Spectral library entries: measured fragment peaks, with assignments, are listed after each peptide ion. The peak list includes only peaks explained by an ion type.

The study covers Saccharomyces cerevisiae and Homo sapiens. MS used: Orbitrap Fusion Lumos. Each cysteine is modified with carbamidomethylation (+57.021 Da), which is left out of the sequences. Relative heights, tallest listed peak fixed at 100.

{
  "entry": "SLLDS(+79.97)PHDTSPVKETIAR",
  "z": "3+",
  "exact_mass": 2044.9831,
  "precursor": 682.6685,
  "ms2": [[173.128, 100, "a2"], [175.119, 7, "y1"], [201.123, 53, "b2"], [235.119, 4, "int. PH"], [314.206, 6, "b3"], [359.215, 8, "y6(2+)"], [359.239, 5, "y3"], [457.276, 17, "y8(2+)"], [460.287, 17, "y4"], [500.791, 5, "y9(2+)"], [551.317, 13, "y10(2+)"], [589.330, 37, "y5"], [608.829, 10, "y11(2+)"], [615.962, 26, "y16(3+)"], [650.008, 50, "precursor-98(3+)"], [653.656, 5, "y17(3+)"], [676.996, 8, "precursor-17(3+)"], [677.361, 6, "y12(2+)"], [716.881, 5, "y13-18(2+)"], [717.424, 20, "y6"], [725.884, 61, "y13(2+)"], [760.395, 38, "y14-98(2+)"], [809.389, 15, "y14(2+)"], [816.491, 7, "y7"], [817.908, 90, "y15-98(2+)"], [866.900, 18, "y15(2+)"], [874.450, 71, "y16-98(2+)"], [913.544, 16, "y8"], [923.438, 30, "y16(2+)"], [945.373, 5, "b8"], [1000.576, 6, "y9"], [1035.472, 5, "b10-98"], [1101.629, 11, "y10"], [1115.441, 5, "b10-18"], [1216.650, 15, "y11"], [1231.591, 5, "b12-98"], [1329.571, 4, "b12"], [1330.577, 5, "b12 isotope"]]
}
Estimated probability: 0.99

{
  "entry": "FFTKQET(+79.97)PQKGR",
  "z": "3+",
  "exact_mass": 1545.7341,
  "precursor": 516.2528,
  "ms2": [[230.150, 13, "int. TK"], [232.140, 9, "y2"], [267.149, 85, "a2"], [293.177, 38, "y5(2+)"], [295.144, 20, "b2"], [334.696, 18, "y6-98(2+)"], [360.235, 9, "y3"], [463.247, 7, "y8-98(2+)"], [467.231, 9, "y11(3+)"], [467.565, 11, "y11(3+) isotope"], [483.593, 62, "precursor-98(3+)"], [488.293, 8, "y4"], [503.722, 11, "y8-17(2+)"], [510.246, 7, "precursor-18(3+)"], [527.294, 20, "y9-98(2+)"], [567.277, 21, "y9-18(2+)"], [576.283, 14, "y9(2+)"], [577.818, 100, "y10-98(2+)"], [585.347, 34, "y5"], [626.806, 40, "y10(2+)"], [651.352, 38, "y11-98(2+)"], [668.383, 6, "y6-98"], [700.342, 22, "y11(2+)"], [797.427, 12, "y7-98"], [864.424, 13, "b7-98"], [925.485, 13, "y8-98"], [1006.438, 6, "y8-17"]]
}
Estimated probability: 0.99

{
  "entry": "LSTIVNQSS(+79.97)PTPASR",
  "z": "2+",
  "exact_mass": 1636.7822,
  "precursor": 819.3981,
  "ms2": [[173.128, 4, "a2"], [175.118, 11, "y1"], [187.143, 11, "int. TI-28"], [201.123, 6, "b2"], [213.159, 4, "int. IV"], [215.138, 10, "int. TI"], [243.108, 4, "int. NQ"], [262.150, 10, "y2"], [284.159, 70, "b3-18"], [302.170, 27, "b3"], [342.176, 4, "int. VNQ"], [387.259, 16, "a4"], [397.244, 29, "b4-18"], [401.239, 14, "int. STIV"], [415.254, 20, "b4"], [430.239, 79, "y4"], [486.327, 7, "a5"], [496.311, 6, "b5-18"], [514.322, 8, "b5"], [628.339, 68, "y6"], [697.360, 16, "y7-98"], [739.398, 4, "b7-17"], [756.420, 8, "b7"], [784.391, 37, "y8-98"], [795.336, 17, "y7"], [882.368, 36, "y8"], [1026.492, 44, "y10-98"], [1106.459, 7, "y10-18"], [1107.445, 15, "y10-17"], [1124.468, 100, "y10"], [1125.566, 21, "y11-98"], [1205.526, 6, "y11-18"], [1206.516, 10, "y11-17"], [1223.536, 66, "y11"], [1336.618, 11, "y12"], [1437.666, 4, "y13"]]
}
Estimated probability: 0.95